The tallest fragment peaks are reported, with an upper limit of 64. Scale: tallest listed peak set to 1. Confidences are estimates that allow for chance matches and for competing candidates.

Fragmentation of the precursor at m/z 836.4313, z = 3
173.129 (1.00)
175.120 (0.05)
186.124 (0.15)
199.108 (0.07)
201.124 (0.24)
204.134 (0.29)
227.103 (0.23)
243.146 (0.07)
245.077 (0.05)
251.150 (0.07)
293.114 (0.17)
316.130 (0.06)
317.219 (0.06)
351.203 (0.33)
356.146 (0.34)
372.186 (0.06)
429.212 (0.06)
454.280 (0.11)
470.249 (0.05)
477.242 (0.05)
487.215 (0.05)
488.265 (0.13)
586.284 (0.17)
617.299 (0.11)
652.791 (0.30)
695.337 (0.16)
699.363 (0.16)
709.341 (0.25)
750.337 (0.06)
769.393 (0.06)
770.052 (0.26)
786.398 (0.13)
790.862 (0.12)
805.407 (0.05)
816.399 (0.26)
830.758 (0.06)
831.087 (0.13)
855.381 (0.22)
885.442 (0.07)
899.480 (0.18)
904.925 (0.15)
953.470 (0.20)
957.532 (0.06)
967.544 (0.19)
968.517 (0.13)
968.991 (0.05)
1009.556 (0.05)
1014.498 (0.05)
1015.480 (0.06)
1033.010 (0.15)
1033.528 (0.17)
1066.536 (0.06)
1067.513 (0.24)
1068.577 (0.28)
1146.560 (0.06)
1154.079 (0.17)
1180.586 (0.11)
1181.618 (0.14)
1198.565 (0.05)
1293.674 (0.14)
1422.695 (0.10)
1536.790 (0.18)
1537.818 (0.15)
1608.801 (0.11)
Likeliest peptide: TVGGKEDVIWELLNHAQEHFGK, high
Monoisotopic mass: 2506.2605 Da; Error: +4.6 ppm; Explained intensity: 53%; Bond coverage: 14 of 21; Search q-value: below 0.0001; Protein: Serotransferrin (TF, Q29443); Taxon: Bos taurus
Explained peaks:
- y2, 204.134
- y3, 351.203
- y4, 488.265
- y5, 617.299
- y7, 816.399
- y8, 953.470
- y8^2, 477.242
- y9, 1067.513
- y10, 1180.586
- y11, 1293.674
- y12, 1422.695
- y13, 1608.801
- y17^2, 1033.010
- y20^2, 1154.079
- b2, 201.124
- b8, 786.398
- b9, 899.480
- y2-H2O, 186.124
- y4-H2O, 470.249
- b14-H2O, 1536.790
- b14-NH3, 1537.818
- b14-NH3^2, 769.393
- a2, 173.129
- parent-NH3^3, 830.758
- int(GGK), 243.146
- int(ED), 245.077
- int(WE), 316.130
- int(GGKE), 372.186
- int(IWE), 429.212
- parent-NH3^3 isotope, 831.087

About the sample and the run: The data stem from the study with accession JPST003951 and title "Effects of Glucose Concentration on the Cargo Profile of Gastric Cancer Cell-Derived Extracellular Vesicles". Source organism: Mus musculus. Sample details: strain: GAN-KP gastric cancer cells; material: extracellular vesicles from conditioned medium. The protease used was trypsin. Mass spectrometer used: Q Exactive.